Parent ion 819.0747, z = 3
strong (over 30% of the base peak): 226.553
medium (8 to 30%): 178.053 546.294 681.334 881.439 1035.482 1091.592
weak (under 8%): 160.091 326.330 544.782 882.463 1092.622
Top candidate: IYREETQDISEPISIGGGTYAR - weak, 60%
Neutral mass: 2454.202 Da
Labelled peaks: 681.334: y7, 881.439: y9, 1091.592: y11, 546.294: y11(2+), 1035.482: b8

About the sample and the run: Proteins extracted by bead-beating, short SDS-PAGE migration, single band excised, cysteines alkylated, trypsin digestion; peptides analysed on Orbitrap Exploris 480 in data-dependent mode; spectral counting. Conditions of this sample: organism: Fervidobacterium sp; strain: DSM 21710; genome: CP126500. Proteolytic enzyme: trypsin. Data were collected on Orbitrap Exploris 480.